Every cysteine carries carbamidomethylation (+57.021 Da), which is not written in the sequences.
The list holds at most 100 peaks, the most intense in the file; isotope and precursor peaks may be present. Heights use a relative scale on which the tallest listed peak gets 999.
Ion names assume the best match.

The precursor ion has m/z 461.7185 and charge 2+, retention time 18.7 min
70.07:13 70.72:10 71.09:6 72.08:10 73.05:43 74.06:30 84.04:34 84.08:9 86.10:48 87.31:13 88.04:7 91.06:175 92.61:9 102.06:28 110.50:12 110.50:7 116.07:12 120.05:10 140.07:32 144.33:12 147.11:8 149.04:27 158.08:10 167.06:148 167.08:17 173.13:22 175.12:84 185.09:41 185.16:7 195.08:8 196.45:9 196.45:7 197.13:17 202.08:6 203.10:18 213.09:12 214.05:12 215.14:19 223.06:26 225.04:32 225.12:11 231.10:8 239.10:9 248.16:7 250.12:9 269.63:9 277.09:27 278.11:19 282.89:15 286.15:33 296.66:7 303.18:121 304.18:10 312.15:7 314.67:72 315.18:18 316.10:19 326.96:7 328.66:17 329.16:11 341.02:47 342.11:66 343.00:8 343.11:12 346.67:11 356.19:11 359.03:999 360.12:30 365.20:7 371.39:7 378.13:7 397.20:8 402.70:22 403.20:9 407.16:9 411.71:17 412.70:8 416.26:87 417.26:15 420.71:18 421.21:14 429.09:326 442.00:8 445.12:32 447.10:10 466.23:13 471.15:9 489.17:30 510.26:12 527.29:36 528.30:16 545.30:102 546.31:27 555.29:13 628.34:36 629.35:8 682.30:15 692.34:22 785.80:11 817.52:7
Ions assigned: imm(T) (74.06), imm(E-H2O) (84.04), imm(L/I) (86.10), a1 (102.06), y1 (175.12), a2 (203.10), b2-H2O (213.09), b2 (231.10), y2-NH3 (286.15), y2 (303.18), y2 13C (304.18), y5-CH4SO^2+ (314.67), y5-CH4SO^2+ 13C (315.18), y5^2+ (346.67), b3-H2O (360.12), y6-CH4SO^2+ (365.20), b3 (378.13), y6^2+ (397.20), y3 (416.26), y3 13C (417.26), b4-H2O (489.17), y4-H2O (527.29), y4-H2O 13C (528.30), y4 (545.30), y4 13C (546.31), y5-CH4SO (628.34), y5-CH4SO 13C (629.35), y5 (692.34)
Leading candidate: ETM[Oxidation]EIQR (near certain)
Elemental formula: C36H63N11O15S
Theoretical neutral mass: 921.4226 Da
Intensity explained: 26%
Backbone bonds with an ion: 6 of 6
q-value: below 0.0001
Protein match: Ribosome maturation protein SBDS (SBDS, A0A671WH79)
Position in protein: 163-169
Species: Sparus aurata
Precursor neutral mass: 921.422 Da
Residues whose order the peaks leave open: none

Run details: The sample was obtained from Sparus aurata. Sample conditions: material: skin mucus; treatment: repeated net-handling. Proteins were proteolysed with trypsin. Mass spectrometer used: Q Exactive.